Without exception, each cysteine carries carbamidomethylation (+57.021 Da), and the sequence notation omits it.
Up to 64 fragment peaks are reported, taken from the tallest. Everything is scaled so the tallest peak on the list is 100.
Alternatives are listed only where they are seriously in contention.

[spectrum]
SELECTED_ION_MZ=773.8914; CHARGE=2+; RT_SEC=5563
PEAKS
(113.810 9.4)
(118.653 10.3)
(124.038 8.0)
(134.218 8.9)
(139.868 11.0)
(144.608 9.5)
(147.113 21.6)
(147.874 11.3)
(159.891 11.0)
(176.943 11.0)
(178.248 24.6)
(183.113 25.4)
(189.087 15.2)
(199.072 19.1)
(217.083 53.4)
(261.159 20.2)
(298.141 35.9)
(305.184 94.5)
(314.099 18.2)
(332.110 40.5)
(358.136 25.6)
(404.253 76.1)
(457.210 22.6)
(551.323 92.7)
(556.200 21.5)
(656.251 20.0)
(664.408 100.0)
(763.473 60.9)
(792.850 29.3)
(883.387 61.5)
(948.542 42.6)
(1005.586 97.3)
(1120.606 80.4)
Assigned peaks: 147.113 (y1), 183.113 (a2), 189.087 (internal SE-CO), 199.072 (internal SE-H2O), 217.083 (internal SE), 261.159 (internal LF), 298.141 (b3), 305.184 (y3), 314.099 (internal SED-H2O), 332.110 (internal SED), 358.136 (internal DGGQ), 404.253 (y4), 551.323 (y5), 656.251 (b7), 664.408 (y6), 763.473 (y7), 883.387 (b9), 948.542 (y9), 1005.586 (y10), 1120.606 (y11)
Likeliest peptide: (pyro)-QVSEDGGQVLFVGTK - 99%
Molecular formula: C68H107N17O24 | Monoisotopic mass: 1545.7675 Da | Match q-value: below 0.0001 | Organism: Staphylococcus aureus | Residues the ladder does not order: Q1-S3, G13-T14

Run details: Sample from Staphylococcus aureus. Proteolytic enzyme: trypsin. Run on Orbitrap Fusion Lumos.